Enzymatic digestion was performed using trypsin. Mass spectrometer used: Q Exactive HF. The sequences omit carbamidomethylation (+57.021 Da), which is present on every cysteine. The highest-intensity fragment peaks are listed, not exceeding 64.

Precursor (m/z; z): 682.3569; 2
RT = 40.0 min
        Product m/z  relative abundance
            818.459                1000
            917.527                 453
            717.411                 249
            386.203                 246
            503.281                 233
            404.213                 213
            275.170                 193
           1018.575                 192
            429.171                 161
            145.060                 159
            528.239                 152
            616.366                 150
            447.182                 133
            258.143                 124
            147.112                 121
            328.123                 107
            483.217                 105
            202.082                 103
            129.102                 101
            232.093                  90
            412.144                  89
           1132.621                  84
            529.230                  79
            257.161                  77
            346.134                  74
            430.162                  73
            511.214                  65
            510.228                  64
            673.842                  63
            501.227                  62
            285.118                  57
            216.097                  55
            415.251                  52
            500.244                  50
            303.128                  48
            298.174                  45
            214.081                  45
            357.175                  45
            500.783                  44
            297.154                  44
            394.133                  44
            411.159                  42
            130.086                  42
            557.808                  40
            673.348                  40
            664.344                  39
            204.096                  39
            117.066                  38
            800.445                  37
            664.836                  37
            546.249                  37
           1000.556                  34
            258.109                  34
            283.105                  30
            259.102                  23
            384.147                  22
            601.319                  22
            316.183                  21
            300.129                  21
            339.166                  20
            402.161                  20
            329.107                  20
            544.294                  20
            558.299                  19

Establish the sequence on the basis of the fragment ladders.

With m/z 682.3569 and charge 2+, the precursor has a neutral mass of 1362.699 Da.

In the y series, reading runs from the C-terminus and begins at water plus a proton (19.018):
y1 147.112: +128.094 = K
y2 275.170: +128.058 = Q
y3 404.213: +129.043 = E
y4 503.281: +99.068 = V
y5 616.366: +113.085 = L/I
y6 717.411: +101.045 = T
y7 818.459: +101.048 = T
y8 917.527: +99.068 = V
y9 1018.575: +101.048 = T
y10 1132.621: +114.046 = N
End of the y ladder to MH+: 231.09 = a gap that fits A + C(+57.02) (order open)

b ions: N-terminus first, starting mass one proton (1.007):
b2 145.060: +144.053 = a gap that fits G + S (order open)
b3 232.093: +87.033 = S
b4 346.134: +114.041 = N
b5 447.182: +101.048 = T
b6 546.249: +99.067 = V

Result: {144.053}SNTVTTLVEQK, incomplete where a mass is shown. Leu and Ile weigh the same, so both are written L.

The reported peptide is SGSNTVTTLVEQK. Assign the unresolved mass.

SG accounts for the 144.053 gap (calc. 144.053).
Peptide mass: 1362.699 Da (calculated).

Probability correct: 99%
Annotation:
y1 +K 147.112
y2 +Q 275.170
y3 +E 404.213
y4 +V 503.281
y5 +L 616.366
y6 +T 717.411
y7 +T 818.459
y8 +V 917.527
y9 +T 1018.575
y10 +N 1132.621
b2 +SG 145.060
b3 +S 232.093
b4 +N 346.134
b5 +T 447.182
b6 +V 546.249
y1-H2O 129.102
y1-NH3 130.086
y2-H2O 257.161
y2-NH3 258.143
y3-H2O 386.203
y7-H2O 800.445
y9-H2O 1000.556
y9-H2O++ 500.783
y10-H2O++ 557.808
y10-NH3++ 558.299
y11-H2O++ 601.319
b3-H2O 214.081
b4-H2O 328.123
b4-NH3 329.107
b5-H2O 429.171
b6-H2O 528.239
a2 117.066
a3 204.096
precursor-H2O++ 673.348
precursor-NH3++ 673.842
SN internal 202.082
NT internal 216.097
EQ internal 258.109
GSN internal 259.102
SNT-H2O internal 285.118
TTL-H2O internal 298.174
SNT internal 303.128
TTL internal 316.183
VEQ-H2O internal 339.166
VEQ internal 357.175
VTTL internal 415.251